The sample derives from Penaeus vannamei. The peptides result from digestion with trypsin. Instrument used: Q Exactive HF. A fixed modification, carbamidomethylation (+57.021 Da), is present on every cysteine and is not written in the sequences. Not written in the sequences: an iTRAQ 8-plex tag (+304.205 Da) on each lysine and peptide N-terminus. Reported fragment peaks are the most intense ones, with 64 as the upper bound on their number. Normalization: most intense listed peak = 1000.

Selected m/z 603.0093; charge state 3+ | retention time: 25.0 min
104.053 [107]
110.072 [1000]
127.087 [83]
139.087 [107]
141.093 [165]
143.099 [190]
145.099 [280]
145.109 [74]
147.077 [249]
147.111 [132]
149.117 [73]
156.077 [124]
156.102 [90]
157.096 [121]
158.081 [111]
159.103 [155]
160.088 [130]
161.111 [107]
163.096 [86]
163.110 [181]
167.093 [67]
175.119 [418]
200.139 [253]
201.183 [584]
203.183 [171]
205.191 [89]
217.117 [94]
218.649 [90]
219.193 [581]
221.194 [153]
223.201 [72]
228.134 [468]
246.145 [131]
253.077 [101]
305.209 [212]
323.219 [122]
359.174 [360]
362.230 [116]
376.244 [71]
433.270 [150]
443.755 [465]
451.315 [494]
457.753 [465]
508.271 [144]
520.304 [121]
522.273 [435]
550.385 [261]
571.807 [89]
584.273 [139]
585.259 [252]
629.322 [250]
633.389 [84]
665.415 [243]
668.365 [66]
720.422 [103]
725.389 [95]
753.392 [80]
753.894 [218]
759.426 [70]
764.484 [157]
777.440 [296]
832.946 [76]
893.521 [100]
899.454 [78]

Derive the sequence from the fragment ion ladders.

The precursor has m/z 603.0093 and charge 3+, which gives a neutral mass of 1806.006 Da.

Reading from the C-terminal end, the y series starts at water plus a proton (19.018):
y1 451.315: +432.297 = K(+304.21)
y2 550.385: +99.070 = V
y3 665.415: +115.030 = D
y4 764.484: +99.069 = V
y5 893.521: +129.037 = E
Gap between the last y ion and the whole peptide (MH+): 913.49 = a gap of unknown composition

From a start of one proton (1.007), the b ions read from the N-terminal end:
b1 433.270: +432.263 = Q with the terminal +304.21
b2 520.304: +87.034 = S
b3 633.389: +113.085 = L/I
b4 720.422: +87.033 = S
b5 777.440: +57.018 = G

Between the cleavages of b 777.440 and y 893.521, by the precursor mass: 137.06 = H

This spectrum was matched to QSISGHEVDVK, which has a computed mass of 1806.010 Da. The steps do not tell L from I, so the letters chosen there are not shown by the ladders.

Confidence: 99%
Fragment matches: {"imm(H)": 110.072, "y1": 451.315, "b6^2": 457.753, "b7^2": 522.273, "b5": 777.440, "y2": 550.385, "b9^2": 629.322, "y3": 665.415, "y4": 764.484, "b1": 433.270, "b2": 520.304, "b4": 720.422, "y5": 893.521, "b8^2": 571.807, "b3": 633.389, "b5-H2O": 759.426}